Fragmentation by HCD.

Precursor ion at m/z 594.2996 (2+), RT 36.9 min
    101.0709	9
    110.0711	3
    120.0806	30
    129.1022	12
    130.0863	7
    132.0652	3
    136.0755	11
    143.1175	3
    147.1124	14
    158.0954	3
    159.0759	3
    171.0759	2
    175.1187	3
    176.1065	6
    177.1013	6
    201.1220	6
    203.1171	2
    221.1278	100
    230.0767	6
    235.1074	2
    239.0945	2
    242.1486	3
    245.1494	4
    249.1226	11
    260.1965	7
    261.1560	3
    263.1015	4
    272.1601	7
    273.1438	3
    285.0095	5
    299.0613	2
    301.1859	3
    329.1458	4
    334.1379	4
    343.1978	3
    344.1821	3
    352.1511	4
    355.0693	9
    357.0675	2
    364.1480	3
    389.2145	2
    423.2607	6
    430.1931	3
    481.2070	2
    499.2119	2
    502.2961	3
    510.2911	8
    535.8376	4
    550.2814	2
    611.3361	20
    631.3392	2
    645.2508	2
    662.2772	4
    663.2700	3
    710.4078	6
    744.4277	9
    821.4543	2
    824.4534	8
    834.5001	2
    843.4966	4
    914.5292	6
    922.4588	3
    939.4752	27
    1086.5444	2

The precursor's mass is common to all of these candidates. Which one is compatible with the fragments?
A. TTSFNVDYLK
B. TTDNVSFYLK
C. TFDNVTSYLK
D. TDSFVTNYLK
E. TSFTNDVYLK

Choice C, TFDNVTSYLK.

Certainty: very high
Matched peaks:
- 147.1124: y1 +K
- 260.1965: y2 +L
- 423.2607: y3 +Y
- 510.2911: y4 +S
- 611.3361: y5 +T
- 710.4078: y6 +V
- 824.4534: y7 +N
- 939.4752: y8 +D
- 1086.5444: y9 +F
- 249.1226: b2 +TF
- 364.1480: b3 +D
- 129.1022: y1-H2O
- 130.0863: y1-NH3
- 221.1278: a2
- 201.1220: internal-VT
- 230.0767: internal-DN
- 235.1074: internal-FD-CO
- 263.1015: internal-FD
- 329.1458: internal-DNV
- 334.1379: internal-TSY-H2O
- 352.1511: internal-TSY
- 430.1931: internal-DNVT
- 120.0806: imm. F
- 136.0755: imm. Y